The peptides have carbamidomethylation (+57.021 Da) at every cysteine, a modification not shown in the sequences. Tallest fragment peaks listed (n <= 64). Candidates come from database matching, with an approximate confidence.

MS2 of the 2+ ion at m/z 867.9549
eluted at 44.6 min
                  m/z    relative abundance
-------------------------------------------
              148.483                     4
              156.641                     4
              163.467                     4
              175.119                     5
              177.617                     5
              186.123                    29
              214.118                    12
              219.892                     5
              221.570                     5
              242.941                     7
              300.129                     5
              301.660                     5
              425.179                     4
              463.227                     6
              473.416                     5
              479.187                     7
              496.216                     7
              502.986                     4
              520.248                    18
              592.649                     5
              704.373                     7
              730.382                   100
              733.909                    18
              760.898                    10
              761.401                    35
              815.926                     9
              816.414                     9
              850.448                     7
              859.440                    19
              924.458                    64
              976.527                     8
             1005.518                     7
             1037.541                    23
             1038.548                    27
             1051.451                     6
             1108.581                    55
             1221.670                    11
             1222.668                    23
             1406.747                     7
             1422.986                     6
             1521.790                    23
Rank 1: NVN[Deamidated]GGAIALGHPLGGSGSR
Match probability: 60%
Other candidates: NVNGGAIALGHPLGGSGSR as its M+1 isotope (35%)
The 1 Da shift has two readings: isotope or deamidation.
Species: Homo sapiens
Marked peaks for the leading candidate: y8 730.38, y10 924.46, y12 1108.58, y17(2+) 761.40, a2 186.12, y11 isotope 1038.55, y17 1521.79, y11 1037.54, p-NH3(2+) 859.44, y6 520.25, b2 214.12, y13 1221.67, y16 1406.75, b6-H2O 496.22, b11 1005.52, b10-H2O 850.45, y5 463.23, y1 175.12, b5-H2O 425.18

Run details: Species: Homo sapiens. Experimental condition: strain: HCA2-hTert; material: primary fibroblasts; genotype: wild type; treatment: heavy SILAC labeling (13C6 Arg, 13C6 Lys); time: 4 days of labeling; medium: SILAC MEM with 15% dialyzed FBS; setting: confluent quiescent culture; fraction: 6. The fragments were produced by HCD.